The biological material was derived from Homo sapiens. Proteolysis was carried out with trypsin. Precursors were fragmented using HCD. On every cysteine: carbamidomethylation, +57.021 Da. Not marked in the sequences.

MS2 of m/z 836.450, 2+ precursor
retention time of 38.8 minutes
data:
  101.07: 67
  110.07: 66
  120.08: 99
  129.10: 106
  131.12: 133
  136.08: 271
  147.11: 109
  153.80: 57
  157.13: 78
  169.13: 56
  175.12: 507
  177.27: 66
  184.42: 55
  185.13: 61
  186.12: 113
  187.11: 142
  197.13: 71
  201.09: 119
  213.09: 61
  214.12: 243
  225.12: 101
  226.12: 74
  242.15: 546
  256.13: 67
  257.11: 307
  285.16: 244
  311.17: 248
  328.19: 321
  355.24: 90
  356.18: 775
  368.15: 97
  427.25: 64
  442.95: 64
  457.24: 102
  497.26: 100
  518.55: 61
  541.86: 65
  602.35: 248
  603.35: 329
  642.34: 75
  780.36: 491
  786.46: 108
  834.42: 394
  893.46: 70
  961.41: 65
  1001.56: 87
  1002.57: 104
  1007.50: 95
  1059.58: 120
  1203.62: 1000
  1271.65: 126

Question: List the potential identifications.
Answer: [+42.0106]-VDVIPVNLPGEHGQR
Probability: 90%

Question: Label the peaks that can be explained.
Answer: Q immonium (101.07), H immonium (110.07), int PV-CO (169.13), y_1 (175.12), int VN-CO (186.12), int PV (197.13), int VN (214.12), b_2 (257.11), int PVN (311.17), a_3 (328.19), b_3 (356.18), y_4 (497.26), y_7 (780.36), y_8 (893.46), y_9 (1007.50), y_11 (1203.62)

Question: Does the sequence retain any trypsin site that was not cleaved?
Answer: No missed sites.

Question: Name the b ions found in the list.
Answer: b2 and b3.